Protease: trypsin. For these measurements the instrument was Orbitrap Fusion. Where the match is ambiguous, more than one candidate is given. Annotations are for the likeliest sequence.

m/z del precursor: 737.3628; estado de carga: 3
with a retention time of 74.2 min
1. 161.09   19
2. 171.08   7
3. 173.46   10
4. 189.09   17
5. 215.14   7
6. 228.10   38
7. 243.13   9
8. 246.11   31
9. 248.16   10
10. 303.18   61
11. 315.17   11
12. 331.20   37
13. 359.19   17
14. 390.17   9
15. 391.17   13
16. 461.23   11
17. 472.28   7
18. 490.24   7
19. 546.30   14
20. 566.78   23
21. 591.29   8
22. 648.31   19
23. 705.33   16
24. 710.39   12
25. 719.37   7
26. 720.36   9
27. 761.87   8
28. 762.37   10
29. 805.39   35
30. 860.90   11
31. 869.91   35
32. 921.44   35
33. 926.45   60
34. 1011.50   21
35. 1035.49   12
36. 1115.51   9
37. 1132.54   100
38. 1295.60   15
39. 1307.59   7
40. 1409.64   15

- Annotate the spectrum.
  303.18 y2, 546.30 y4, 921.44 y7, 461.23 y7++, 1035.49 y8, 1132.54 y9, 566.78 y9++, 1295.60 y10, 648.31 y10++, 1409.64 y11, 705.33 y11++, 761.87 y12++, 805.39 y13++, 869.91 y14++, 926.45 y15++, 1011.50 y17++, 189.09 b2, 246.11 b3, 359.19 b4, 472.28 b5, 1115.51 y9-NH3, 860.90 y14-H2O++, 171.08 b2-H2O, 228.10 b3-H2O, 161.09 a2, 331.20 a4, 215.14 int(LE-CO), 243.13 int(LE), 315.17 int(SIN), 762.37 y12++ isotope

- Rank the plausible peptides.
  TSGILESINYPNPYDKDQR, probability 0.99

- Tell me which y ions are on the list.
  y2, y4, y7, y8, y9, y10, y11, y12, y13, y14, y15 and y17.

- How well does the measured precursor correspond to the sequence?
  Calculated m/z 737.3623 implies an error of +0.7 ppm.

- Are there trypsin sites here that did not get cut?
  1 altogether: after K16.

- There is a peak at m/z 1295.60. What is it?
  You are looking at y10 at m/z 1295.60, which corresponds to the last 10 residues (YPNPYDKDQR), charge 1+.